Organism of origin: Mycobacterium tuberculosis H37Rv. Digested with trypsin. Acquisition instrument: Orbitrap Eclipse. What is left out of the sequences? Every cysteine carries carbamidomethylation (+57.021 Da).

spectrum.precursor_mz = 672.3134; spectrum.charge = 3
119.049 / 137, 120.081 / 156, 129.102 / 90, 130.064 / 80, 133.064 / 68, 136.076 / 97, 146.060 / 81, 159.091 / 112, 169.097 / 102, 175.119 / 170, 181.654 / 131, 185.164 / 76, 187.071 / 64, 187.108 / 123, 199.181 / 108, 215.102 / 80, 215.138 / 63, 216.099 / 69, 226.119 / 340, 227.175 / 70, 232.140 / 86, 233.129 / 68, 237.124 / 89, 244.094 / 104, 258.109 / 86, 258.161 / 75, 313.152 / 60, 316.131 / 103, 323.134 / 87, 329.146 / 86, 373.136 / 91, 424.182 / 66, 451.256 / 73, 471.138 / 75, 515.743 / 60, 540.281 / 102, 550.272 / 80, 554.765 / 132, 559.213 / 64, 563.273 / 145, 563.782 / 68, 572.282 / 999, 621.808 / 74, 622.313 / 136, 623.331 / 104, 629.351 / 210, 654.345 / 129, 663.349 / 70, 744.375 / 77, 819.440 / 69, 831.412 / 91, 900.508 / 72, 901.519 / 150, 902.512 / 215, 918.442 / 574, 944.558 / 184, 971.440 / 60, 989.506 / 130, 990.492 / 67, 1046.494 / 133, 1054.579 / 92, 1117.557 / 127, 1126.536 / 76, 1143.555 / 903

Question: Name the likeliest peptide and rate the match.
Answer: VDNEEWVPQSSDFLHGR (0.99)

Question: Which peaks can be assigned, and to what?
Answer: 572.282: y10²⁺ | 1143.555: y10 | 918.442: y8 | 226.119: internal PQ | 629.351: y5 | 175.119: y1 | 120.081: imm F | 563.273: y10-H2O²⁺ | 1046.494: y9 | 187.108: a2 | 159.091: imm W | 244.094: internal NE | 316.131: internal EW | 373.136: internal NEE | 831.412: y7 | 232.140: y2 | 329.146: b3 | 215.102: b2 | 744.375: y6 | 1126.536: y10-NH3 | 621.808: y11²⁺ | 216.099: internal QS | 233.129: y4-NH3²⁺ | 559.213: internal NEEW | 313.152: internal PQS

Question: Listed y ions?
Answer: y1, y2, y5, y6, y7, y8, y9, y10 and y11.

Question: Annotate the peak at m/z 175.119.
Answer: The peak at m/z 175.119 is assigned to y1, which represents the last residue (R), charge 1+.